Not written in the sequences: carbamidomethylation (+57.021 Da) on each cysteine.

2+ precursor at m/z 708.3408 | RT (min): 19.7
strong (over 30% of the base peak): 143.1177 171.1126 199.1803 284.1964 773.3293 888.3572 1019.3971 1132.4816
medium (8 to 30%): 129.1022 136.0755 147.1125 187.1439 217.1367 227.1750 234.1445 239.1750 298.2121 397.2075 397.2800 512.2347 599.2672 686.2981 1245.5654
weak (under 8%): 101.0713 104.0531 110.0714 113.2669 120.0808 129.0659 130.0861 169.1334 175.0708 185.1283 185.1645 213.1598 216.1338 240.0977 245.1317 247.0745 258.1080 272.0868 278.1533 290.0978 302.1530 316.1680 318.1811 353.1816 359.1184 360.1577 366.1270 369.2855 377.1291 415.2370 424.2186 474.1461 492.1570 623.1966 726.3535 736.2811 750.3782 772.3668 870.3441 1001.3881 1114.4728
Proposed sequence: AVIIMDSSSDYSK
Probability correct: 0.99
PTMs: none; Monoisotopic mass: 1414.6650 Da; Precursor mass error: +1.4 ppm; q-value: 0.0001; Protein's organism: Thermoclostridium stercorarium; Neutral mass: 1414.667 Da; Residues whose order the peaks leave open: A1-V2
Ions assigned:
104.0531,imm M
129.1022,y1-H2O
130.0861,y1-NH3
136.0755,imm Y
143.1177,a2
147.1125,y1
171.1126,b2
175.0708,internal-SS
185.1645,internal-VI-CO
199.1803,internal-II-CO
213.1598,internal-VI
216.1338,y2-H2O
217.1367,internal-IM-CO
227.1750,internal-II
234.1445,y2
245.1317,internal-IM
247.0745,internal-MD
272.0868,internal-DSS-H2O
284.1964,b3
290.0978,internal-DSS
360.1577,internal-IMD
366.1270,internal-SDY
369.2855,a4
377.1291,internal-DSSS
397.2075,y3
397.2800,b4
512.2347,y4
599.2672,y5
686.2981,y6
773.3293,y7
870.3441,y8-H2O
888.3572,y8
1001.3881,y9-H2O
1019.3971,y9
1114.4728,y10-H2O
1132.4816,y10
1245.5654,y11

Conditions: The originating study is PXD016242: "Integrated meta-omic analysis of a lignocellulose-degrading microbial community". Recorded for this sample: organism: SEM1b microbial consortium (Ruminiclostridium thermocellum, Coprothermobacter proteolyticus, Methanothermobacter thermautotrophicus and others); material: cells from culture; medium: spruce cellulose medium; time: 13 h. The digest was prepared with trypsin. The fragmentation method was HCD, and the measurements were made on Q Exactive.